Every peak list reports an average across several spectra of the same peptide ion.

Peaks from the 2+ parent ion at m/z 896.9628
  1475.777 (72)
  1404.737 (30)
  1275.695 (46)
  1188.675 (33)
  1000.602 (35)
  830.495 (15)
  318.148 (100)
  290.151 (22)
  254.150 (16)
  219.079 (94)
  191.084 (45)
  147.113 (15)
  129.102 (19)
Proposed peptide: M(+15.99)AVAESGMGIVEDKVIK
Posterior probability: 99%
Modified residues: oxidation on M1 | Molecular formula: C76H133N19O26S2 | Explained intensity: 94% | Source protein: Bifunctional aldehyde-alcohol dehydrogenase AdhE (adhE, P0A9Q7) | Order not fixed by the main ion series: M1-A2, S6-M8, G9-I10, V11-I16
Peaks accounted for: {"129.10": "y1-H2O", "147.11": "y1", "191.08": "a2", "219.08": "b2", "254.15": "b3-CH4SO", "290.15": "a3", "318.15": "b3", "830.50": "y7", "1000.60": "y9", "1275.70": "y12", "1404.74": "y13", "1475.78": "y14"}

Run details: Species of origin: Escherichia coli. The method of fragmentation was HCD.